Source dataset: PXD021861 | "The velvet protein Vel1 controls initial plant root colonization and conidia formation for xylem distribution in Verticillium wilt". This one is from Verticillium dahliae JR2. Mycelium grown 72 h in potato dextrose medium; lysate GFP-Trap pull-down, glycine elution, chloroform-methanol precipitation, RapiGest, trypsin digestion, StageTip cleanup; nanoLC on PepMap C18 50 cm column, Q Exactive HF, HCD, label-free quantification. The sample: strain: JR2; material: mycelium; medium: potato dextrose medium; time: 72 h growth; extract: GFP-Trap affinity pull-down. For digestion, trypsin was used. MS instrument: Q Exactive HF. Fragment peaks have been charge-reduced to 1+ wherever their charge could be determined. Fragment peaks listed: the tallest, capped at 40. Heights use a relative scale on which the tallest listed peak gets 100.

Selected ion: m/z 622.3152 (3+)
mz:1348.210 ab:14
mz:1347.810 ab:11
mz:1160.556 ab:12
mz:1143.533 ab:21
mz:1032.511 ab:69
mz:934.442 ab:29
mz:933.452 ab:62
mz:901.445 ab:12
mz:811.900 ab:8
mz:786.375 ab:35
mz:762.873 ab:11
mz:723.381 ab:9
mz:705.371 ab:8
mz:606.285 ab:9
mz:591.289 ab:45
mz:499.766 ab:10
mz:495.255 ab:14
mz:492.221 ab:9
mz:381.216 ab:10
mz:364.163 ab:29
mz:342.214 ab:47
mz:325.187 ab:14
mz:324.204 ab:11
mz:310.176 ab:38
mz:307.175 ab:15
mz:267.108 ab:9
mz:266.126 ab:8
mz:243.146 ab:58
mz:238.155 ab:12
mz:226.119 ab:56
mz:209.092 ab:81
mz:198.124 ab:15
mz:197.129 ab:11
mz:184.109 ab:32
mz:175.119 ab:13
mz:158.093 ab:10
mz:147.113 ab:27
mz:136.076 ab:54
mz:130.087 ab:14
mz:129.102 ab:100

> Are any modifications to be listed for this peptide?
No, none.

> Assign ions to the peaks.
147.11 = y(1)+ +K, 310.18 = y(2)+ +Y, 381.22 = y(3)+ +A, 495.26 = y(4)+ +N, 786.38 = y(6)+ +YQ, 933.45 = y(7)+ +F, 1032.51 = y(8)+ +V, 1160.56 = y(9)+ +Q, 811.90 = y(13)++, 243.15 = b(2)+ +NK, 342.21 = b(3)+ +V, 705.37 = b(6)+ +PEH, 129.10 = y(1)-H2O+, 130.09 = y(1)-NH3+, 606.29 = y(5)-NH3+, 1143.53 = y(9)-NH3+, 226.12 = b(2)-NH3+, 324.20 = b(3)-H2O+, 325.19 = b(3)-NH3+, 197.13 = int. VP, 266.13 = int. HQ, 267.11 = int. EH, 364.16 = int. PEH, 492.22 = int. PEHQ, 591.29 = int. PEHQV, 136.08 = Y immonium

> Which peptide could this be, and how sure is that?
NKVPEHQVFYQNAYK
Confidence: 99%

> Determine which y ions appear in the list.
y1, y2, y3, y4, y6, y7, y8, y9 and y13.

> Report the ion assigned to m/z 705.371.
For m/z 705.371, the assignment is b(6)+: the first 6 residues (NKVPEH), charge 1+.

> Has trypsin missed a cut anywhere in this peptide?
1 found, after K2.

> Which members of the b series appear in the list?
b2, b3 and b6.